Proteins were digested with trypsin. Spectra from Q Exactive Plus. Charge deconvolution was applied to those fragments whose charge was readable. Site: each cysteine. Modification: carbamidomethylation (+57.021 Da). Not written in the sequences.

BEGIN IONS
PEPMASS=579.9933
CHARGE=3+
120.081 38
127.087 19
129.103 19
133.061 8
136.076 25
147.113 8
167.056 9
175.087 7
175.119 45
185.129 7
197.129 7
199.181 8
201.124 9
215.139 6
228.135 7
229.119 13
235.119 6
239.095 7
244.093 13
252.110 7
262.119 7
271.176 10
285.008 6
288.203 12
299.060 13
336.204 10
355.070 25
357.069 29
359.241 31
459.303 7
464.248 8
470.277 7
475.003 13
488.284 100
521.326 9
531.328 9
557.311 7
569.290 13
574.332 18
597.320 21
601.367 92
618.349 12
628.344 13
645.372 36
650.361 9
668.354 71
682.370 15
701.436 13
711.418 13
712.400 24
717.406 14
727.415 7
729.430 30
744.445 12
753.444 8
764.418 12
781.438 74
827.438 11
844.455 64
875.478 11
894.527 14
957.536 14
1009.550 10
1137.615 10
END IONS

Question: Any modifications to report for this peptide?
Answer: None to report.

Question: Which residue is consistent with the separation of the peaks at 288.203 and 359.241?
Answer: The gap amounts to 71.038; the matching residue is alanine (A) at residue mass 71.037.

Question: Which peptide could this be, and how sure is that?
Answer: VVHNFALLDQIEALR, 99%

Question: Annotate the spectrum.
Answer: 488.284 = y4; 601.367 = y5; 781.438 = b7; 668.354 = b6; 844.455 = y7; 175.119 = y1; 120.081 = immonium F; 359.241 = y3; 729.430 = y6; 712.400 = y6-NH3; 597.320 = b5; 957.536 = y8; 894.527 = b8; 229.119 = int LD; 711.418 = y6-H2O; 244.093 = int DQ; 764.418 = b7-NH3; 288.203 = y2; 336.204 = b3; 1137.615 = b10; 1009.550 = b9; 271.176 = y2-NH3; 201.124 = int LD-CO; 753.444 = a7; 262.119 = int NF; 185.129 = int AL; 252.110 = int HN; 470.277 = y4-H2O

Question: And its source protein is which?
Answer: Carboxylic ester hydrolase (HWQ14_16695, A0A7H8UH35), residues 159 to 173.

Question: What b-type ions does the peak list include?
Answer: b3, b5, b6, b7, b8, b9 and b10.